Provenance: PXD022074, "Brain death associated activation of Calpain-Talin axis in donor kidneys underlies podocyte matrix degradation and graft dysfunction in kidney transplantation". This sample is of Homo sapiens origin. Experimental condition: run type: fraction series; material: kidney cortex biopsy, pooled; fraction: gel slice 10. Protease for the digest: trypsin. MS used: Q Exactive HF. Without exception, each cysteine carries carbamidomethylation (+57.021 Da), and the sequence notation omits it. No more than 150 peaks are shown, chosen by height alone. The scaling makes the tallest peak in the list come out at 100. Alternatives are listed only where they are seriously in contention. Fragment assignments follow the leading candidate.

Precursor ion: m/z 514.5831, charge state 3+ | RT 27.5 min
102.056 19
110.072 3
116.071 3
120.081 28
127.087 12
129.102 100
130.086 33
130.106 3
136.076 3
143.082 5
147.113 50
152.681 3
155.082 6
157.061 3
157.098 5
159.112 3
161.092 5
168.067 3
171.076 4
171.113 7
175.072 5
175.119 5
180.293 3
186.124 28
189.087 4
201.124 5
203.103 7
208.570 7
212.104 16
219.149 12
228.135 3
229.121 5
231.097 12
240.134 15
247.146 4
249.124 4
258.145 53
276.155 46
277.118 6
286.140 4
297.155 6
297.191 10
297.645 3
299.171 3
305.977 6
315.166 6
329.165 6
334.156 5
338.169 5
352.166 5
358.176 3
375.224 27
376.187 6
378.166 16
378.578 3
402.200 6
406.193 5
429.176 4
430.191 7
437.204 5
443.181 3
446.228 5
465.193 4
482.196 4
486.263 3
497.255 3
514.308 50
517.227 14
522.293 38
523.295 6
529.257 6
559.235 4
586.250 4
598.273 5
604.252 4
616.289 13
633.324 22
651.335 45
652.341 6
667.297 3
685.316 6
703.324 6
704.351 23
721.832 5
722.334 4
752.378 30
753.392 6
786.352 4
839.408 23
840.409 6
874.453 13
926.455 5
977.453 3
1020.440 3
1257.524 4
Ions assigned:
y(1): 147.113
y(2): 276.155
y(3): 375.224
y(4): 522.293
y(5): 651.335
y(6): 752.378
y(7): 839.408
y(8): 926.455
y(11): 1257.524
y(13)(2+): 721.832
b(2): 157.098
b(5): 529.257
b(6): 616.289
b(7): 703.324
b(7)(2+): 352.166
b(10): 1020.440
y(1)-NH3: 130.086
y(2)-H2O: 258.145
y(5)-H2O: 633.324
b(6)-H2O: 598.273
b(7)-H2O: 685.316
b(9)-H2O(2+): 437.204
a(2): 129.102
int. SS-H2O: 157.061
int. ST-CO: 161.092
int. ST-H2O: 171.076
int. SS: 175.072
int. GK: 186.124
int. ST: 189.087
int. TE-CO: 203.103
int. FV-CO: 219.149
int. TE: 231.097
int. FV: 247.146
int. EF-CO: 249.124
int. EF: 277.118
int. GKE-H2O: 297.155
int. GKE: 315.166
int. EFV-H2O: 358.176
int. EFV: 376.187
int. TEF: 378.166
int. GKED: 430.191
immonium E: 102.056
immonium F: 120.081
a(2) isotope: 130.106
y(4) isotope: 523.295
y(5) isotope: 652.341
y(13)(2+) isotope: 722.334
y(7) isotope: 840.409
Best candidate: VGKEDSSSTEFVEK
How sure: 0.99
Other possibilities: -
Modified residues: none | Molecular formula: C65H104N16O27 | Intensity explained: 70% | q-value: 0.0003 | Protein: Sorting nexin-2 (SNX2, O60749) | Residues: 221-234 | Protein's organism: Homo sapiens | Precursor neutral mass: 1540.727 Da